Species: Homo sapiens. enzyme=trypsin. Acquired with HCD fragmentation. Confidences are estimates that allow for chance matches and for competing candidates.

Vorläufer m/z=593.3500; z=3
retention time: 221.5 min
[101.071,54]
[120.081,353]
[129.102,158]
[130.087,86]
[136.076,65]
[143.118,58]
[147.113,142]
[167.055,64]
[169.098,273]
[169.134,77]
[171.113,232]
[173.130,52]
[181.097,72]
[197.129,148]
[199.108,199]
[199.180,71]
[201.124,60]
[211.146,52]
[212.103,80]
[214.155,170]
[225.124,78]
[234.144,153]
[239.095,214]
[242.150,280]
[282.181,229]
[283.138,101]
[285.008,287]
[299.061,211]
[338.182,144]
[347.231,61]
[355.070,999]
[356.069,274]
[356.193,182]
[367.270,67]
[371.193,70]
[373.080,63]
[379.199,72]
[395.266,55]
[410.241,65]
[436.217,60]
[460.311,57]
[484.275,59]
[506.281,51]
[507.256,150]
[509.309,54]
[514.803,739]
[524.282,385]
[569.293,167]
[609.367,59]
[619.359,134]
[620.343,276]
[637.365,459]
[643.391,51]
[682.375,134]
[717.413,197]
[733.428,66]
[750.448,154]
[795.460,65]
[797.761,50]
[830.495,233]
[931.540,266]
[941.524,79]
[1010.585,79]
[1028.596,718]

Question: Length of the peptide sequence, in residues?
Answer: Residues: 16.

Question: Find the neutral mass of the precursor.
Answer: Result 1777.028 Da; calc: (m/z − 1.00728) × 3.

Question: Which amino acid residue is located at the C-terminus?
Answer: Lysine (K)

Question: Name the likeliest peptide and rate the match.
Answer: QLNPALIPTLQELLSK
P(correct): 0.99
Next best: none found

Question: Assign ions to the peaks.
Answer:
147.113  y1
234.144  y2
347.231  y3
460.311  y4
717.413  y6
830.495  y7
931.540  y8
1028.596  y9
514.803  y9 2+
242.150  b2
356.193  b3
524.282  b5
637.365  b6
750.448  b7
129.102  y1-H2O
130.087  y1-NH3
1010.585  y9-H2O
225.124  b2-NH3
338.182  b3-H2O
436.217  b4-NH3
507.256  b5-NH3
619.359  b6-H2O
620.343  b6-NH3
733.428  b7-NH3
101.071  a1
214.155  a2
609.367  a6
169.098  internal-PA
171.113  internal-PT-CO
173.130  internal-LS-CO
181.097  internal-PT-H2O
199.108  internal-PT
201.124  internal-LS
212.103  internal-NP
282.181  internal-PAL
283.138  internal-NPA
371.193  internal-LQE
395.266  internal-PALI
484.275  internal-LQEL
569.293  internal-PTLQE
682.375  internal-PTLQEL

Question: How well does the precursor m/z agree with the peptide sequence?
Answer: Theoretical m/z = 593.3523, thus error = -3.8 ppm.

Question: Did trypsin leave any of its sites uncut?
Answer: No site was missed.

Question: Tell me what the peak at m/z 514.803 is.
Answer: The ion at m/z 514.803 is y9 2+, corresponding to the last 9 residues (PTLQELLSK), charge 2+.